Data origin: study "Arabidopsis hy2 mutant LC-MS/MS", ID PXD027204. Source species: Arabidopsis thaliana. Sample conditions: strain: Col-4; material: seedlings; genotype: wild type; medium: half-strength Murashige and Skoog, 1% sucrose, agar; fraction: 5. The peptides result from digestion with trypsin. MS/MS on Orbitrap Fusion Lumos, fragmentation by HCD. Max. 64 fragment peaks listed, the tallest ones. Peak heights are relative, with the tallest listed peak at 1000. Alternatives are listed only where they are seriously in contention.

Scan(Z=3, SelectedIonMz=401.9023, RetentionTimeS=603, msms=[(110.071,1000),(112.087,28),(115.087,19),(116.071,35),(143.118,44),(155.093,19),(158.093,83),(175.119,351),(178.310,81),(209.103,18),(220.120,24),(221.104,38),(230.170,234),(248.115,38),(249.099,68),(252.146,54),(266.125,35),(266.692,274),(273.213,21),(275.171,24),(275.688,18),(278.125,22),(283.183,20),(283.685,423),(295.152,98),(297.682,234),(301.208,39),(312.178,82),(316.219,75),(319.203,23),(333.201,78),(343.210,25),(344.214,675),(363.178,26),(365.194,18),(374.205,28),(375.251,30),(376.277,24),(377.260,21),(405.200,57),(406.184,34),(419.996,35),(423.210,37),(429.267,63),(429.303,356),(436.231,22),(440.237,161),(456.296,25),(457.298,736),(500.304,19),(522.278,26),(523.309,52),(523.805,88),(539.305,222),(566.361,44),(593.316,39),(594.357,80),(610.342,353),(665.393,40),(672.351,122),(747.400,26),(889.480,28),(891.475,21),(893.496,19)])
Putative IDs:
- (tmt)-NLHAVQHR - very strong
Order taken from the database: none
Assigned peaks: 110.07 -> H immonium | 112.09 -> R-NH3 immonium | 158.09 -> y(1)-NH3 | 175.12 -> y(1) | 209.10 -> internal-HA | 230.17 -> intact tag | 266.13 -> internal-QH | 295.15 -> y(2)-NH3 | 297.68 -> b(3)(2+) | 312.18 -> y(2) | 316.22 -> a(1) | 333.20 -> b(4)(2+) | 344.21 -> b(1) | 365.19 -> internal-VQH | 374.21 -> y(6)(2+) | 423.21 -> y(3)-NH3 | 429.30 -> a(2) | 436.23 -> internal-HAVQ | 440.24 -> y(3) | 457.30 -> b(2) | 522.28 -> y(4)-NH3 | 539.31 -> y(4) | 566.36 -> a(3) | 593.32 -> y(5)-NH3 | 594.36 -> b(3) | 610.34 -> y(5) | 665.39 -> b(4) | 747.40 -> y(6)